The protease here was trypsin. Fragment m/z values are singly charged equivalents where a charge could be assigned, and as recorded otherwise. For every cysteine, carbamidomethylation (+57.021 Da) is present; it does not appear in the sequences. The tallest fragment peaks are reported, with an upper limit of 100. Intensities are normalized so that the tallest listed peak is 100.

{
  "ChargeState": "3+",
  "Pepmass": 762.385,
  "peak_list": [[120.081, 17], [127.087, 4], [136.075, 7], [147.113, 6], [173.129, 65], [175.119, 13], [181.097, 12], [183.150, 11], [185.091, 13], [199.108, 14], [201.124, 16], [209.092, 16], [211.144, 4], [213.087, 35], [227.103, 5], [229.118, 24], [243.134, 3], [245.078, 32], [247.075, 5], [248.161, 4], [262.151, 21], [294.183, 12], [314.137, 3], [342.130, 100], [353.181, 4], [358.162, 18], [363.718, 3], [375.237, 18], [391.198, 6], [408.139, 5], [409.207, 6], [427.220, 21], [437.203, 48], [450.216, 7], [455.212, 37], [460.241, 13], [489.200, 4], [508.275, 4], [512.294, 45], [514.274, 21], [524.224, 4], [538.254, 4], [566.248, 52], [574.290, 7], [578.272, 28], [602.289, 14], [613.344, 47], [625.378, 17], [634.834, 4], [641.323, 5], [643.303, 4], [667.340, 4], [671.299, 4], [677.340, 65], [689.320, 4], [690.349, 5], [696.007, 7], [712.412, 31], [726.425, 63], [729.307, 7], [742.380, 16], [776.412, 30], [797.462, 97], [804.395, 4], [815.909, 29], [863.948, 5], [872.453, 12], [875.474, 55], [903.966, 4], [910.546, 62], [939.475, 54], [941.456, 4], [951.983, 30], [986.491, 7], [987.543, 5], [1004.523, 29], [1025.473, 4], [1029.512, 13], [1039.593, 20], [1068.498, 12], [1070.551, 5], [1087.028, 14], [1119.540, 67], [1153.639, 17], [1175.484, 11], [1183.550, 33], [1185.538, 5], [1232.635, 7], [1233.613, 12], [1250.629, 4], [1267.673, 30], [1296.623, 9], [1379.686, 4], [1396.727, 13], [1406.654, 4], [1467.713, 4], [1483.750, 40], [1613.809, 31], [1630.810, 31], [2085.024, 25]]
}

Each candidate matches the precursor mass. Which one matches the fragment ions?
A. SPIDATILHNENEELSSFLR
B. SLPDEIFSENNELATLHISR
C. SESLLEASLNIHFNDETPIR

Pick B, SLPDEIFSENNELATLHISR. How many b and y ions does each candidate match? 2 for A, 20 for B and 1 for C.

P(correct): 0.98
Peak annotations: imm(F) at 120.081 | a(2) at 173.129 | y(1) at 175.119 | b(2) at 201.124 | y(2) at 262.151 | PDE internal at 342.130 | DEI internal at 358.162 | y(6)^2+ at 363.718 | y(3) at 375.237 | LPDE internal at 455.212 | y(4) at 512.294 | y(5) at 625.378 | y(12)-17^2+ at 690.349 | y(6) at 726.425 | y(13)^2+ at 742.380 | y(7) at 797.462 | y(14)^2+ at 815.909 | y(15)-17^2+ at 863.948 | y(15)^2+ at 872.453 | y(8) at 910.546 | y(9) at 1039.593 | y(10) at 1153.639 | y(11) at 1267.673 | y(12)-17 at 1379.686 | y(12) at 1396.727 | y(13) at 1483.750 | y(14)-17 at 1613.809 | y(14) at 1630.810 | y(18) at 2085.024